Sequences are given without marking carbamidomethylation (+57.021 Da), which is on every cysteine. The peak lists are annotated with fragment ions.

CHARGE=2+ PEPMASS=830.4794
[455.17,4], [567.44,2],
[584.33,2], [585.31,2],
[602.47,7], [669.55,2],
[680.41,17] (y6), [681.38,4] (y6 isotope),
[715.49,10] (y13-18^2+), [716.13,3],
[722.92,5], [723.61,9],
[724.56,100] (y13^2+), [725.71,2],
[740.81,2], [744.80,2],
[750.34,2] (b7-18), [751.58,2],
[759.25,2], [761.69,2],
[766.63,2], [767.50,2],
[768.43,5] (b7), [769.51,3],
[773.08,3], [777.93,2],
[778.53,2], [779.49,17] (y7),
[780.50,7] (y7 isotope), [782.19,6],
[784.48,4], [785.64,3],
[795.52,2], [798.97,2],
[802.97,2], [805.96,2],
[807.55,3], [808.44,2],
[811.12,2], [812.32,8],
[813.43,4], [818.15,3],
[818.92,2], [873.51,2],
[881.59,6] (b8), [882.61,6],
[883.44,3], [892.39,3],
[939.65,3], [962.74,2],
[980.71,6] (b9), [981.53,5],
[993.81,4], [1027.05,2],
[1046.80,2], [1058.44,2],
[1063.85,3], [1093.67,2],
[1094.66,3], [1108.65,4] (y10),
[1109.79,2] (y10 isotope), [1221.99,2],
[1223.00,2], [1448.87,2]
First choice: LVPELDTIVPLESTK[Label:13C(6)], 0.99
Formula: C69[13C]6H128N16O25
Calculated monoisotopic mass: 1658.9438 Da
Error: +0.3 ppm
Taxon: Homo sapiens

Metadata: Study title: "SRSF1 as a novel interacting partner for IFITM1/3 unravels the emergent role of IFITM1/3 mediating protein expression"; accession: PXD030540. Sampled organism(s): Homo sapiens. Recorded for this sample: strain: SiHa; material: cell lysate streptavidin pull-down eluate; time: 48 h after transfection; extract: streptavidin affinity purification; silac mix: SBP-IFITM1 pull-down vs SBP-empty vector pull-down. Cleaved with trypsin. Instrument used: LTQ Orbitrap Elite. Fragmentation used: CID. Low-resolution MS/MS; allow 0.5 m/z on fragment masses.